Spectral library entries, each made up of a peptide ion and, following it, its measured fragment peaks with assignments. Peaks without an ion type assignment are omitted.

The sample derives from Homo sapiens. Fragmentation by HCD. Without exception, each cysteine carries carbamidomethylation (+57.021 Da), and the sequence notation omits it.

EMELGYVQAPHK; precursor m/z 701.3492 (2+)
110.072(113) immonium H
129.103(90) y1-H2O
136.076(217) immonium Y
147.114(44) y1
193.099(47) int GY-CO
207.125(27) int PH-CO
215.141(43) int EL-CO
221.093(33) int GY
225.124(92) int EL-H2O
228.134(32) int VQ
233.097(397) a2
235.120(585) int PH
243.081(510) b2-H2O
243.135(105) int EL
261.092(274) b2
266.162(222) y2-H2O
284.173(229) y2
300.157(37) int ELG
334.177(31) int LGY
363.215(255) y3-H2O
372.125(472) b3-H2O
381.226(999) y3
390.134(234) b3
391.199(28) int YVQ
452.266(242) y4
485.209(54) b4-H2O
503.221(29) b4
542.231(268) b5-H2O
563.297(207) y5-NH3
580.324(186) y5
679.390(536) y6
842.453(299) y7
899.477(967) y8
1012.562(279) y9
1141.610(109) y10
Certainty: secure

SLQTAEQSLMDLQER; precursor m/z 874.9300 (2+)
173.129(527) a2
175.120(340) y1
201.124(443) b2
212.104(165) int QT-H2O
230.115(122) int QT
242.151(88) int LQ
304.162(108) y2
329.182(163) b3
412.220(127) b4-H2O
432.222(333) y3
483.257(165) b5-H2O
545.305(583) y4
660.337(412) y5
765.864(102) y13-H2O++
766.369(161) y13-H2O++ iso1
791.372(734) y6
904.455(496) y7
991.487(999) y8
1119.541(693) y9
1248.603(872) y10
1319.627(467) y11
1420.679(524) y12
Certainty: secure

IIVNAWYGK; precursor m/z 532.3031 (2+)
129.103(91) y1-H2O
130.087(33) y1-NH3
136.077(32) immonium Y
147.114(42) y1
159.093(90) immonium W
185.166(35) int IV-CO
186.089(18) int NA
186.125(39) y2-H2O
199.182(999) a2
204.136(134) y2
213.161(15) int IV
214.120(77) int VN
227.177(314) b2
258.124(51) int AW
285.157(101) int VNA
322.156(29) int WY-CO
327.204(14) int IVN
349.189(20) y3-H2O
350.152(18) int WY
367.199(401) y3
372.168(129) int NAW
398.242(16) int IVNA
421.189(22) int AWY
471.239(53) int VNAW
535.233(50) int NAWY
553.280(155) y4
624.317(119) y5
721.332(47) y6-NH3
738.360(210) y6
837.429(480) y7
950.512(54) y8
Certainty: secure

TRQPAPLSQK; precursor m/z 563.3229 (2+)
129.103(575) y1-H2O
130.087(363) y1-NH3
147.113(471) y1
169.097(23) int PA
183.150(109) int PL-CO
211.144(128) int PL
216.098(148) int SQ
241.130(290) b2-NH3
257.161(186) y2-H2O
258.148(311) y2-NH3
275.172(142) y2
280.166(106) int PLS-H2O
298.176(32) int PLS
326.183(57) b6++
344.195(58) y3-H2O
345.178(63) y3-NH3
358.219(26) a3
362.204(460) y3
369.188(77) b3-NH3
386.215(266) b3
426.238(85) b8++
475.290(30) y4
483.273(56) b4
526.310(286) a5
554.306(999) b5
572.342(365) y5
651.364(23) b6
736.446(460) a7
740.430(155) y7
764.443(613) b7
823.478(149) a8
833.463(259) b8-H2O
850.486(52) y8-H2O
851.472(446) b8
951.541(213) a9
979.536(262) b9
Certainty: secure